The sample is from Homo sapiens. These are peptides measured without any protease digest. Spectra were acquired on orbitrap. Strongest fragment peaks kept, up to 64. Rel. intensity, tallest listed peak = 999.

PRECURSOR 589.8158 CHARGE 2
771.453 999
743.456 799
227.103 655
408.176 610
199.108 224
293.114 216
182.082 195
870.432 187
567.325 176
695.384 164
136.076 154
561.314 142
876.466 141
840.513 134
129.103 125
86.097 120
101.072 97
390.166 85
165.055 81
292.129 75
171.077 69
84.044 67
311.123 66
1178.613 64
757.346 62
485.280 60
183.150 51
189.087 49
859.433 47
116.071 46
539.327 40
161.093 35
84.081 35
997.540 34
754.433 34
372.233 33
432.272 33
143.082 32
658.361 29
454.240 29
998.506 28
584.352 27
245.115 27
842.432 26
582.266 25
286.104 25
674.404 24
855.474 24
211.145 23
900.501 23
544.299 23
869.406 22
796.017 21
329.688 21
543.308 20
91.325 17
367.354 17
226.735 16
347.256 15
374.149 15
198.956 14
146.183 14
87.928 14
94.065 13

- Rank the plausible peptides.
  RFKEPLPEY, probability 0.99

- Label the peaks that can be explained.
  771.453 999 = b6
743.456 799 = a6
227.103 655 = internal-EP
408.176 610 = y3
199.108 224 = internal-EP-CO
293.114 216 = y2-H2O
182.082 195 = y1
870.432 187 = none
567.325 176 = none
695.384 164 = none
136.076 154 = Imm-Y
561.314 142 = b4
876.466 141 = none
840.513 134 = none
129.103 125 = none
86.097 120 = Imm-L/I
101.072 97 = none
390.166 85 = y3-H2O
165.055 81 = none
292.129 75 = none
171.077 69 = none
84.044 67 = Imm-E-H2O
311.123 66 = y2
1178.613 64 = prec
757.346 62 = none
485.280 60 = none
183.150 51 = internal-PL-CO
189.087 49 = none
859.433 47 = none
116.071 46 = none
539.327 40 = none
161.093 35 = none
84.081 35 = Imm-K-NH3
997.540 34 = b8
754.433 34 = b6-NH3
372.233 33 = none
432.272 33 = b3
143.082 32 = none
658.361 29 = b5
454.240 29 = none
998.506 28 = none
584.352 27 = none
245.115 27 = none
842.432 26 = none
582.266 25 = none
286.104 25 = none
674.404 24 = none
855.474 24 = none
211.145 23 = internal-PL
900.501 23 = none
544.299 23 = none
869.406 22 = none
796.017 21 = none
329.688 21 = b5++
543.308 20 = b4-H2O
91.325 17 = none
367.354 17 = none
226.735 16 = none
347.256 15 = none
374.149 15 = none
198.956 14 = none
146.183 14 = none
87.928 14 = none
94.065 13 = none

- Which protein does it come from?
  RNA-binding protein NOB1 (NOB1, Q9ULX3), residues 54 to 62.

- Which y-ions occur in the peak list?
  y1, y2 and y3.